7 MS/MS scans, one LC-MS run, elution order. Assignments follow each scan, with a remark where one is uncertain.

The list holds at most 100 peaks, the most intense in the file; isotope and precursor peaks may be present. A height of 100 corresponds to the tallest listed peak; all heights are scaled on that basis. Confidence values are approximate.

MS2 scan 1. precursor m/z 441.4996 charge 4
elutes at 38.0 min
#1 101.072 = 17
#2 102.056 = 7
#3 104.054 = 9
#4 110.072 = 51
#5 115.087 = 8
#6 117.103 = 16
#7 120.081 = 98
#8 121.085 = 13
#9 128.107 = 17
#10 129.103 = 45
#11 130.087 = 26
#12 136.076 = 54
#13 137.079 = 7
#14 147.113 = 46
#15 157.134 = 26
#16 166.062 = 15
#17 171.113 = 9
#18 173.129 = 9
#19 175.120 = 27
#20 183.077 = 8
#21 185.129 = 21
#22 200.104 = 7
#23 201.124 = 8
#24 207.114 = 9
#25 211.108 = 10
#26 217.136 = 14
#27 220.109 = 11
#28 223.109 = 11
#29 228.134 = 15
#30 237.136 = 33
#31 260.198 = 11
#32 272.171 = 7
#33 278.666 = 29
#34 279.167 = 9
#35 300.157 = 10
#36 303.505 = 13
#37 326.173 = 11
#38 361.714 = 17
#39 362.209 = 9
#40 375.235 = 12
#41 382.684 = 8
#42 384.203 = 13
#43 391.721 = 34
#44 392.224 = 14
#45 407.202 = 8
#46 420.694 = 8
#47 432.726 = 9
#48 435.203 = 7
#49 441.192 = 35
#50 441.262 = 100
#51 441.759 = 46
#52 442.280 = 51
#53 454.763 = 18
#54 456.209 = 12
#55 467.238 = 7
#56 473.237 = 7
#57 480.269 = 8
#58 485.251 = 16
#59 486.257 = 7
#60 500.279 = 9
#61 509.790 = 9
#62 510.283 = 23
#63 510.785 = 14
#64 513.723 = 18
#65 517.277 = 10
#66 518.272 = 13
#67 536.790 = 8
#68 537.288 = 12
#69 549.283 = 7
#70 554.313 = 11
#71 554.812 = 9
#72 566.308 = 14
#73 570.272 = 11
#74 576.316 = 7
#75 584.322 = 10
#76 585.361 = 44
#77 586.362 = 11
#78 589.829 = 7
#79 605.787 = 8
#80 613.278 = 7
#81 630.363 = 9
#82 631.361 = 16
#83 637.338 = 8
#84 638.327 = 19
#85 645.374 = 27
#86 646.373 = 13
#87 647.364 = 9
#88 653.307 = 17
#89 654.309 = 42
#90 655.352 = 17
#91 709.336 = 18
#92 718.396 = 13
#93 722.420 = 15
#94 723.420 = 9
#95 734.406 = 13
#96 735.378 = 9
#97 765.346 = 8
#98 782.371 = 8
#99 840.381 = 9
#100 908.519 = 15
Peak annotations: y1 (147.11), y2 (260.20), y5 (585.36), y6 (722.42), y6++ (361.71), y8 (908.52), y8++ (454.76), y10++ (554.31), y11++ (589.83), b3 (384.20), b4 (485.25), b5 (584.32), b6 (655.35), y1-H2O (129.10), y1-NH3 (130.09), y9-H2O++ (509.79), y9-NH3++ (510.28), y12-H2O++ (630.36), b4-H2O (467.24), b5-H2O (566.31), b6-H2O (637.34), internal PEV (326.17), immonium Q (101.07), immonium E (102.06), immonium H (110.07), immonium F (120.08), immonium F M+1 (121.09), b4 M+1 (486.26), y9-NH3++ M+1 (510.79), y10++ M+1 (554.81), y5 M+1 (586.36), y6 M+1 (723.42)
Best hit: FVHTVAAQSVHPEVLK with an M+1 precursor (0.99)
Mods: none
Molecular formula: C81H128N22O22
Protein match: Phosphoglucomutase (KB449_35455, A0ABT6TUQ0)
Residues: 210-225

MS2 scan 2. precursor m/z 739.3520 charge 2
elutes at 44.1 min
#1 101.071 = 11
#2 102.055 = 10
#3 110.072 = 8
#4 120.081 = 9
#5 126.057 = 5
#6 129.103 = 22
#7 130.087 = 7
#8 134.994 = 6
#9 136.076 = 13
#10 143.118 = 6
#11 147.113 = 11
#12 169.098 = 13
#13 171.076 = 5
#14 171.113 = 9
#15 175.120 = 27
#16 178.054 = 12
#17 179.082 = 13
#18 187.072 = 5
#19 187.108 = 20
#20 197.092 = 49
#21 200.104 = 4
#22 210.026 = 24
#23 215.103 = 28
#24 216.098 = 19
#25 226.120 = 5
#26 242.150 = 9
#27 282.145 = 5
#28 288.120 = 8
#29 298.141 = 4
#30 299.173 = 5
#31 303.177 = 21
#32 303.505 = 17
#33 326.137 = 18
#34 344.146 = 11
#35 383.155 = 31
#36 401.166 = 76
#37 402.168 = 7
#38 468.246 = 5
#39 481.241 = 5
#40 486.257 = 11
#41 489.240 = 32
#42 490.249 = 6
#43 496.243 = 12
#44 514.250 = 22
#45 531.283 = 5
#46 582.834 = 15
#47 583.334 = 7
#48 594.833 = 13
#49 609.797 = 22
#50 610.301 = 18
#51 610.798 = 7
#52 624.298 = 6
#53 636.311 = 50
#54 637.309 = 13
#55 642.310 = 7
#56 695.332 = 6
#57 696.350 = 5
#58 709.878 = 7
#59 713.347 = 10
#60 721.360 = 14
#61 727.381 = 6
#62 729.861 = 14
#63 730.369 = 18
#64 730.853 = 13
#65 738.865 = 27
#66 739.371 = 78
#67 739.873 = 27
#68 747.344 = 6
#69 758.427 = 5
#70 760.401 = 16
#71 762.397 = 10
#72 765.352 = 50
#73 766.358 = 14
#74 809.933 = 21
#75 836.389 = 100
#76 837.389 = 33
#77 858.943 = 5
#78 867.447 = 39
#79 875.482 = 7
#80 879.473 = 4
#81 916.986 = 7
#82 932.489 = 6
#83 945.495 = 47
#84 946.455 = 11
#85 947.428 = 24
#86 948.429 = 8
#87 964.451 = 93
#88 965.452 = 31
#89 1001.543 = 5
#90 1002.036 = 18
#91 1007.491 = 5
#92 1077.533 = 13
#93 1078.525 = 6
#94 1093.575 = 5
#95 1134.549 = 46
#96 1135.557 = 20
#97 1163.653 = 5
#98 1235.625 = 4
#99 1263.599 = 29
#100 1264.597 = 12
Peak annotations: y1 (175.12), y2 (303.18), y4 (489.24), y5 (636.31), y6 (765.35), y7 (836.39), y8 (964.45), y9 (1077.53), y10 (1134.55), y11 (1263.60), b2 (215.10), b3 (344.15), b4 (401.17), b5 (514.25), b6 (642.31), b7 (713.35), y6-H2O (747.34), y8-NH3 (947.43), b2-H2O (197.09), b3-H2O (326.14), b4-H2O (383.16), b5-H2O (496.24), b6-H2O (624.30), b7-H2O (695.33), a2 (187.11), a5 (486.26), internal GL-CO (143.12), internal GL (171.11), internal EG (187.07), internal QA (200.10), internal LQ (242.15), internal TEG (288.12), internal GLQ (299.17), immonium Q (101.07), immonium E (102.06), immonium F (120.08), b4 M+1 (402.17), y5 M+1 (637.31), y6 M+1 (766.36), y7 M+1 (837.39), y8-NH3 M+1 (948.43), y8 M+1 (965.45), y10 M+1 (1135.56), y11 M+1 (1264.60)
Best hit: (ac)-ATEGLQAEFGEQR (0.80); none of these (0.20)

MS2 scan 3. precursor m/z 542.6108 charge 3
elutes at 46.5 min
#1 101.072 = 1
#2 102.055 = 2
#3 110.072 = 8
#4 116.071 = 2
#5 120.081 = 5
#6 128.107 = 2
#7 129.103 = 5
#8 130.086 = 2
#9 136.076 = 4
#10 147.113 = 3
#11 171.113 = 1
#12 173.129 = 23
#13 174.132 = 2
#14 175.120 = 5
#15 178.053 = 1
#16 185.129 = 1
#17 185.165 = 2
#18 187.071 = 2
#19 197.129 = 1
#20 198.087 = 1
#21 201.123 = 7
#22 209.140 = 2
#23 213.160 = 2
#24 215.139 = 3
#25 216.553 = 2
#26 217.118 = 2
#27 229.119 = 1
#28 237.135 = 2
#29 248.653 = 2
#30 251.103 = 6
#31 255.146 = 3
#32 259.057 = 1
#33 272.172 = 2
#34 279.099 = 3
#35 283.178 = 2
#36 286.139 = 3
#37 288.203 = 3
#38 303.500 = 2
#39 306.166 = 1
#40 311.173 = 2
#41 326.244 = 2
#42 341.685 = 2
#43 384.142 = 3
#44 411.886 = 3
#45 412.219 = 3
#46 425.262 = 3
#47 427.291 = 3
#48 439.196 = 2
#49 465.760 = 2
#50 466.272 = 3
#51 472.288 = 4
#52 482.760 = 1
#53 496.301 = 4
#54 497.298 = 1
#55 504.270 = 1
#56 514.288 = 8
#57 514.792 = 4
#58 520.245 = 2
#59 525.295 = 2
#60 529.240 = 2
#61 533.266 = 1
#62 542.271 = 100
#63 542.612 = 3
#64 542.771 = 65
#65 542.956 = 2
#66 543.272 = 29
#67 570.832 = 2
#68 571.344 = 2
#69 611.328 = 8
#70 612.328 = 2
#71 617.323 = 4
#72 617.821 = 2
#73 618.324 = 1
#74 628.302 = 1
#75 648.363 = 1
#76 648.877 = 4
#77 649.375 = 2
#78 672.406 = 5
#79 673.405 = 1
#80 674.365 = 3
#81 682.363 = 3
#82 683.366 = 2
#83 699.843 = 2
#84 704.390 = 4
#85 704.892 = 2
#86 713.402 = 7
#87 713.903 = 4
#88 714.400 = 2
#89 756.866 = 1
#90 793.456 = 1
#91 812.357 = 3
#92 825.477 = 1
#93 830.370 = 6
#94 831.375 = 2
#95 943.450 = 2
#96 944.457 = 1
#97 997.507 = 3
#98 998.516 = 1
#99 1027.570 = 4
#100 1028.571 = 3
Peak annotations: y1 (175.12), y2 (288.20), y3 (425.26), y4 (496.30), y4++ (248.65), y5 (611.33), y5++ (306.17), y6 (682.36), y6++ (341.69), y9 (997.51), y11++ (617.32), y11+++ (411.89), b2 (279.10), b4 (529.24), b5 (628.30), b7 (830.37), b8 (943.45), b7-H2O (812.36), a2 (251.10), precursor+++ (542.27), internal HVSD (439.20), immonium H (110.07), immonium Y (136.08), y11+++ M+1 (412.22), y5 M+1 (612.33), y11++ M+1 (617.82), y11++ M+2 (618.32), y6 M+1 (683.37), b7 M+1 (831.38), b8 M+1 (944.46), y9 M+1 (998.52)
Best hit: DYIHVSDLADAHIR with an M+1 precursor (0.99)
Mods: none
Molecular formula: C71H109N21O23
Protein match: UDP-glucose 4-epimerase (galE, A0ABT6TL47)
Residues: 221-234

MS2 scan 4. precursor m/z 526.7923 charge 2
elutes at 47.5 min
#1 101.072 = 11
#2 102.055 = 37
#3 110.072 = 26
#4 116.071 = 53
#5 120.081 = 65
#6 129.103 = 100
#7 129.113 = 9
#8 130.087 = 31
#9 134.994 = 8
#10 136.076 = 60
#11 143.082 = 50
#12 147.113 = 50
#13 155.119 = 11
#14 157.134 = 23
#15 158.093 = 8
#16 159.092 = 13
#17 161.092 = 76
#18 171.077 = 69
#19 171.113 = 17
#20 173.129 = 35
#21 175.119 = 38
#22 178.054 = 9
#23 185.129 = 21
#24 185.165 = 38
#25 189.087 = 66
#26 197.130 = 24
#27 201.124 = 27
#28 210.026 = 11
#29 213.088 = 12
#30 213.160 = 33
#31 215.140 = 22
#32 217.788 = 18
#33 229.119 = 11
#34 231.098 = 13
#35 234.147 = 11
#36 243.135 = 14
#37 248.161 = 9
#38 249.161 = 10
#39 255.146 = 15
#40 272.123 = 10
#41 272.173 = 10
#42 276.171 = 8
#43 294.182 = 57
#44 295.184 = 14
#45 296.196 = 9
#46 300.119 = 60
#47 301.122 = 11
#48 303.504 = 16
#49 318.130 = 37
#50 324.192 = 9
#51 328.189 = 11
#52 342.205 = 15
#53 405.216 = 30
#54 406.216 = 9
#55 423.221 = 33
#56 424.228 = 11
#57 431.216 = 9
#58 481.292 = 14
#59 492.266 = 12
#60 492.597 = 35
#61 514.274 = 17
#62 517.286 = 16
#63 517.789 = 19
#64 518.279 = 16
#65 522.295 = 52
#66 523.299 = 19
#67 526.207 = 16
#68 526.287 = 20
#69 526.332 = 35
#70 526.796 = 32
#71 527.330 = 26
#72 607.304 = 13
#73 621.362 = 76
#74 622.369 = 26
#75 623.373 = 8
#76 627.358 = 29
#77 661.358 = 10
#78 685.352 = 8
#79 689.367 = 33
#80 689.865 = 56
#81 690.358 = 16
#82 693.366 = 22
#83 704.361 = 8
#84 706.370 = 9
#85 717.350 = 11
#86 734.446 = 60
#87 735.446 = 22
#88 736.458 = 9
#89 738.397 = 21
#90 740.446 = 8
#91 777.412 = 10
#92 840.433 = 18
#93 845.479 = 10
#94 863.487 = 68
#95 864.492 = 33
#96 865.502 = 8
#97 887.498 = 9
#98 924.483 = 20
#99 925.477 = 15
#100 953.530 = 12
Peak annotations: y1 (147.11), y2 (294.18), y3 (423.22), y4 (522.30), y5 (621.36), y6 (734.45), y7 (863.49), b2 (189.09), b3 (318.13), b4 (431.22), y1-H2O (129.10), y1-NH3 (130.09), y2-H2O (276.17), y3-H2O (405.22), y7-H2O (845.48), b2-H2O (171.08), b3-H2O (300.12), a2 (161.09), precursor-H2O++ (517.29), precursor++ (526.29), internal EIV-H2O (324.19), internal VVE (328.19), internal EIV (342.21), immonium E (102.06), immonium F (120.08), y2 M+1 (295.18), b3-H2O M+1 (301.12), y3-H2O M+1 (406.22), y3 M+1 (424.23), precursor-H2O++ M+1 (517.79), y4 M+1 (523.30), y5 M+1 (622.37), y5 M+2 (623.37), y6 M+1 (735.45), y7 M+1 (864.49), y7 M+2 (865.50)
Best hit: STEIVVEFK with an M+1 precursor (0.99)
Mods: none
Molecular formula: C48H78N10O16

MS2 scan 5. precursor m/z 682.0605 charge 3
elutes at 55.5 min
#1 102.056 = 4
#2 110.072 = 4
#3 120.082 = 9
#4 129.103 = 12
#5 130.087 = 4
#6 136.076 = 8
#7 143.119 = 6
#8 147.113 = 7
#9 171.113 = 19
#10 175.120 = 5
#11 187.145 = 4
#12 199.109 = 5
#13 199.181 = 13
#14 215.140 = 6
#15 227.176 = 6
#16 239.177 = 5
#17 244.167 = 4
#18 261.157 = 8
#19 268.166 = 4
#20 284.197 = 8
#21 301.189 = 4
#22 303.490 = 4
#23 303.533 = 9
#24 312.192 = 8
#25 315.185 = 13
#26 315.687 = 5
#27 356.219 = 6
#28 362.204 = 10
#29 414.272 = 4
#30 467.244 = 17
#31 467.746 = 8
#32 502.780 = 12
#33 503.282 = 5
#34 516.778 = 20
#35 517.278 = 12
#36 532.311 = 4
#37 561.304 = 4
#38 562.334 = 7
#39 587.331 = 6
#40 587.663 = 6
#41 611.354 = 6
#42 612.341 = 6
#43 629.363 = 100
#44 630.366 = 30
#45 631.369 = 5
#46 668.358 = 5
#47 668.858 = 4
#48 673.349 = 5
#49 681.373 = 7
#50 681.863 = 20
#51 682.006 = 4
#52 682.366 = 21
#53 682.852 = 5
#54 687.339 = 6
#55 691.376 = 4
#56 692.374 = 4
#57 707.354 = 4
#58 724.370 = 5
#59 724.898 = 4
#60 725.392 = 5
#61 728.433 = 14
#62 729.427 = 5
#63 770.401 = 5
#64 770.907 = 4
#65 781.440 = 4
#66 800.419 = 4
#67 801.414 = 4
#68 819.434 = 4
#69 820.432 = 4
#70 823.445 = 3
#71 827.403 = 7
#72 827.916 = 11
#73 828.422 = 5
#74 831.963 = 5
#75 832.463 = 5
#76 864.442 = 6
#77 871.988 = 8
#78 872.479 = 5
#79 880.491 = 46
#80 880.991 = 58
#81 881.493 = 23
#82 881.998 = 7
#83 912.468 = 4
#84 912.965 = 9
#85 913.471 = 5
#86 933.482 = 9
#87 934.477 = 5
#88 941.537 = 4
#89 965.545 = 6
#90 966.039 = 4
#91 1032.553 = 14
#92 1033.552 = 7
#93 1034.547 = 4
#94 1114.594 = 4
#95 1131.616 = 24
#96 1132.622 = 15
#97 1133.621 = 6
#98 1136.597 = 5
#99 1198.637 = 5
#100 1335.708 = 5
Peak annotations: y1 (147.11), y2 (261.16), y3 (362.20), y5 (532.31), y6 (629.36), y6++ (315.19), y7 (728.43), y9 (941.54), y11 (1198.64), y12 (1335.71), y12++ (668.36), y13++ (724.90), y14++ (781.44), y15++ (831.96), y16++ (880.49), y16+++ (587.33), y18++ (965.55), b2 (171.11), b3 (284.20), y1-H2O (129.10), y1-NH3 (130.09), y6-H2O (611.35), y6-NH3 (612.34), y15-NH3++ (823.45), a2 (143.12), internal GIP (268.17), internal IPT (312.19), internal PTLLH (562.33), internal PTLLHE (691.38), immonium E (102.06), immonium H (110.07), y6++ M+1 (315.69), y16+++ M+1 (587.66), y6 M+1 (630.37), y6 M+2 (631.37), y12++ M+1 (668.86), internal PTLLHE M+1 (692.37), y15++ M+1 (832.46), y16++ M+1 (880.99), y16++ M+2 (881.49), y16++ M+3 (882.00), y18++ M+1 (966.04)
Best hit: LGIPTLLHEQNVVPGLTNK with an M+1 precursor (0.99)
Mods: none
Molecular formula: C92H155N25O27
Protein match: UDP-N-acetylglucosamine--N-acetylmuramyl-(pentapeptide) pyrophosphoryl-undecaprenol N-acetylglucosamine transferase (murG, A0ABT6TI88)
Residues: 114-132

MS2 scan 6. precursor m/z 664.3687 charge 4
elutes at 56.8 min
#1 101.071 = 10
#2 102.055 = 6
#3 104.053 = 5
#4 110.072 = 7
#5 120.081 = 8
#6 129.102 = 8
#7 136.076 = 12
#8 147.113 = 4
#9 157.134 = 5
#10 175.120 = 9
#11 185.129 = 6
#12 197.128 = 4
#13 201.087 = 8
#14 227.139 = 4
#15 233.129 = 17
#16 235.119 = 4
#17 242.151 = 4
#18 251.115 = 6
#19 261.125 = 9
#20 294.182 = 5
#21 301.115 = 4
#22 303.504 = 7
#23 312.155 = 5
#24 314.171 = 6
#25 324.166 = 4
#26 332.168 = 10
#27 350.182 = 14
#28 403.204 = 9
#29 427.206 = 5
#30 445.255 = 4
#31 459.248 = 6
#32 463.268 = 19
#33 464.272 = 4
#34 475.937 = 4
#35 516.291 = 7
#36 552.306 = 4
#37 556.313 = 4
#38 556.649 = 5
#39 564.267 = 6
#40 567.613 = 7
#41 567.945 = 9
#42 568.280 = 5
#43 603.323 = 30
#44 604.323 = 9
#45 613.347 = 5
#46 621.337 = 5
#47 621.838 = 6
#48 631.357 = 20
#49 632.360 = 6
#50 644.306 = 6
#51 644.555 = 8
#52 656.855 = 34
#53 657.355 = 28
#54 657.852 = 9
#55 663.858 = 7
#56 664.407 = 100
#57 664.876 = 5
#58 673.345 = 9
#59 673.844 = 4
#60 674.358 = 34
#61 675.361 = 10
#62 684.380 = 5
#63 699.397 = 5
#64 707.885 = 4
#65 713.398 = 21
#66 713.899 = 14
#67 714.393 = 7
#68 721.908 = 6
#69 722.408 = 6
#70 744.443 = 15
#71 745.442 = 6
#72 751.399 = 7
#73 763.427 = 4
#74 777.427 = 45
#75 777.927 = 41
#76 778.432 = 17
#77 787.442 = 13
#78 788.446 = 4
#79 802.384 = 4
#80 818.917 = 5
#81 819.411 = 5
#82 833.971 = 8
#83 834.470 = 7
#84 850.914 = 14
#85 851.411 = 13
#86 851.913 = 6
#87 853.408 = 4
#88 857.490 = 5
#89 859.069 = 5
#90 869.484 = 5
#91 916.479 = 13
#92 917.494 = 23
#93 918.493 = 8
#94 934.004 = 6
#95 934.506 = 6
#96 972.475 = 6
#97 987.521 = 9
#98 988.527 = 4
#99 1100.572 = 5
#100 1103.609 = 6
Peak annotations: y1 (175.12), y3 (403.20), y4 (516.29), y5 (603.32), y6 (674.36), y7 (787.44), y8 (916.48), y9 (987.52), b3 (324.17), b12++ (621.34), b13++ (656.86), b14++ (713.40), b14+++ (475.94), b15++ (777.43), b16++ (833.97), b16+++ (556.31), b17++ (869.48), b18++ (934.00), b20+++ (684.38), internal GAI (242.15), internal LEA (314.17), immonium Q (101.07), immonium E (102.06), immonium H (110.07), b16+++ M+1 (556.65), y5 M+1 (604.32), b12++ M+1 (621.84), b13++ M+1 (657.36), b13++ M+2 (657.85), y6 M+1 (675.36), b14++ M+1 (713.90), b15++ M+1 (777.93), b15++ M+2 (778.43), y7 M+1 (788.45), b16++ M+1 (834.47), b18++ M+1 (934.51), y9 M+1 (988.53)
Best hit: SVHGAILHPSLEALQIAELASINNR with an M+1 precursor (0.99)
Mods: none
Molecular formula: C116H193N35O36
Protein match: NAD kinase (nadK, A0ABT6TBL4)
Residues: 164-188

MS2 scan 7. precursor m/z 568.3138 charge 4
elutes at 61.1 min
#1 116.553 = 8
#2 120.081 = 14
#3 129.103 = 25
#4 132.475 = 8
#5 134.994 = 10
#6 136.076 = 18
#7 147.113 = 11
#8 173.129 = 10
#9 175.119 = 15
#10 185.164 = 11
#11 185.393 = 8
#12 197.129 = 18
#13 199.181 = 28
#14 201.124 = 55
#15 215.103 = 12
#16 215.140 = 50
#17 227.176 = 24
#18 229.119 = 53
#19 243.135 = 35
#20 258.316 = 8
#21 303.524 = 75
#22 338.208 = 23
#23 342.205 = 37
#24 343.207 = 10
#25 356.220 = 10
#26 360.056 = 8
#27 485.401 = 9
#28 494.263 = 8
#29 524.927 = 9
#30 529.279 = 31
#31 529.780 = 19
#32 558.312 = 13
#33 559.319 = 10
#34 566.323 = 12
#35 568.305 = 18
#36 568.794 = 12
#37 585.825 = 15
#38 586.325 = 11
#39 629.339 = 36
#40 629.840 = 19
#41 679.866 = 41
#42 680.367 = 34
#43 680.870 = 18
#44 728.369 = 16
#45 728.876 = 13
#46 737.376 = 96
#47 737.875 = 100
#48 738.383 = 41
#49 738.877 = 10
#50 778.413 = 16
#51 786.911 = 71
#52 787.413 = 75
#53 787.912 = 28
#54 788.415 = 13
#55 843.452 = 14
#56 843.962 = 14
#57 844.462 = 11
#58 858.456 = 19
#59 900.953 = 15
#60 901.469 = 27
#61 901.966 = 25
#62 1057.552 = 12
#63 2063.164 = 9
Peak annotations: y1 (175.12), y4 (558.31), y7 (858.46), y9 (1057.55), y9++ (529.28), y10++ (585.83), y11++ (629.34), y12++ (679.87), y13++ (737.38), y14++ (786.91), y15++ (843.45), y16++ (900.95), b2 (243.14), b3 (356.22), y13-H2O++ (728.37), b3-H2O (338.21), b5-H2O (566.32), a2 (215.14), internal SL-CO (173.13), internal LL-CO (199.18), internal SL (201.12), internal VD (215.10), internal LL (227.18), internal LD (229.12), internal LLD (342.21), immonium F (120.08), internal LLD M+1 (343.21), y9++ M+1 (529.78), y4 M+1 (559.32), y10++ M+1 (586.33), y11++ M+1 (629.84), y12++ M+1 (680.37), y12++ M+2 (680.87), y13-H2O++ M+1 (728.88), y13++ M+1 (737.88), y13++ M+2 (738.38), y14++ M+1 (787.41), y14++ M+2 (787.91), y14++ M+3 (788.42)
Best hit: ELLLDLVDTSLAQGKDHFVR with an M+1 precursor (0.99)
Mods: none
Molecular formula: C101H165N27O32
Protein match: Glucose-1-phosphate adenylyltransferase subunit GlgD (glgD, A0ABT6TEQ2)
Residues: 198-217

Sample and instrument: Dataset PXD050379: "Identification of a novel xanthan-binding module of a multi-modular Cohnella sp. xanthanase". The origin of the sample is Cohnella sp. Conditions of this sample: strain: 56 VKM B-36720; genome: JAZDQE000000000; material: culture supernatant (secretome); extract: in-gel tryptic digest. Digestion enzyme: trypsin. The instrument in this experiment was Q Exactive HF; ions were fragmented by HCD.